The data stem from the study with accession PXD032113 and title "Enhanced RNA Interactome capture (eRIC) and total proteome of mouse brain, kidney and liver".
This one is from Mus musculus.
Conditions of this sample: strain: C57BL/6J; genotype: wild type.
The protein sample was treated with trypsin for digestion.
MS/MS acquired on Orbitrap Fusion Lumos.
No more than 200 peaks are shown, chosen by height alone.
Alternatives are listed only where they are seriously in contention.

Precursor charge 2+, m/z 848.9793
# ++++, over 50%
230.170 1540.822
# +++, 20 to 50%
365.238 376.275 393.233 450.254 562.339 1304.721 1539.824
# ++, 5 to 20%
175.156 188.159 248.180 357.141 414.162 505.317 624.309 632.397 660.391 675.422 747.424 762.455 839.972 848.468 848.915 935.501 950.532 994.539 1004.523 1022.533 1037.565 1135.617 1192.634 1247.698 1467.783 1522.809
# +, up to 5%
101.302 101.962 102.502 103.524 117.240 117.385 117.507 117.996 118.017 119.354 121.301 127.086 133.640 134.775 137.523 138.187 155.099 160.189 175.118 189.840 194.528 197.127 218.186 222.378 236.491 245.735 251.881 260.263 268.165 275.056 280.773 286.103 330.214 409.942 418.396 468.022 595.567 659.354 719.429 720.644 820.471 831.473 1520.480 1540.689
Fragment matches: cleaved tag = 230.17; b1 = 393.23; y11 = 1304.72; a1 = 365.24; y1 = 376.28; b2 = 450.25; y3 = 562.34; y8 = 1037.57; a4 = 632.40; y7 = 950.53; p-18(2+) = 839.97; y10 = 1247.70; y5 = 762.46; y4 = 675.42; b4 = 660.39; b8 = 1022.53; b5 = 747.42; y2 = 505.32; b9 = 1135.62; a8 = 994.54; b10 = 1192.63; b8-18 = 1004.52; b7 = 935.50; a5 = 719.43; y6-18 = 831.47; int. GPL = 268.17
Possible peptides:
1) [TMT6plex]-YGPLSTSSLGEK[TMT6plex] [high, 99%]
Modified residues: a TMT 6/10/11-plex tag on the N-terminus and a TMT 6/10/11-plex tag on K12; Elemental formula: C70[13C]8H127N15[15N]2O24; Matched intensity: 58%; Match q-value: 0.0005; Protein match: Protein bicaudal C homolog 1 (Bicc1, Q99MQ1); Organism: Mus musculus; Neutral mass: 1695.944 Da; Residues whose order the peaks leave open: P3-L4, T6-S7